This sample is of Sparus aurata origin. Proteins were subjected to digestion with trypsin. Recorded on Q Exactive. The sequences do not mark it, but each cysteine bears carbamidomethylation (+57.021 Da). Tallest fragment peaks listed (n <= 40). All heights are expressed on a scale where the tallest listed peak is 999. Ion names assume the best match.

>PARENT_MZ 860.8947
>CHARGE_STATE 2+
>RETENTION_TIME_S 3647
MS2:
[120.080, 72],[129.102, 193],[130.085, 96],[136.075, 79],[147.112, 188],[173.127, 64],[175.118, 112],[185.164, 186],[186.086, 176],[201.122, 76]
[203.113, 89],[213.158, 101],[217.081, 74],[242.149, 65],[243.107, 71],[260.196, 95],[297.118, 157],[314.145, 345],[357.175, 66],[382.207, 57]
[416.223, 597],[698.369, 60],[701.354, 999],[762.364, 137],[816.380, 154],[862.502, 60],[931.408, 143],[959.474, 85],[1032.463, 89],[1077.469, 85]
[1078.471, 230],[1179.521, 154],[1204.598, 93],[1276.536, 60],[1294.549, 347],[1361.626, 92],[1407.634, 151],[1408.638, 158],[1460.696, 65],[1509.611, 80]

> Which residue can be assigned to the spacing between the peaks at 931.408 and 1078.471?
Measured gap 147.063 versus residue mass 147.068: a match to phenylalanine (F).

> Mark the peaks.
- y7, 701.354
- y4, 416.223
- y12, 1294.549
- b3, 314.145
- y10, 1078.471
- b2, 186.086
- y13 13C, 1408.638
- b3-NH3, 297.118
- y8, 816.380
- y11, 1179.521
- y13, 1407.634
- y9, 931.408
- y1, 175.118
- int(DT), 217.081
- F immonium, 120.080
- int(NQ), 243.107
- int(QLD), 357.175
- int(QL), 242.149
- y12-H2O, 1276.536

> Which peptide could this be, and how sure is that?
ANQLDTFDDPSTPSGR, probability 0.99

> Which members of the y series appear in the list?
y1, y4, y7, y8, y9, y10, y11, y12 and y13.

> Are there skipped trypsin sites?
The peptide contains none.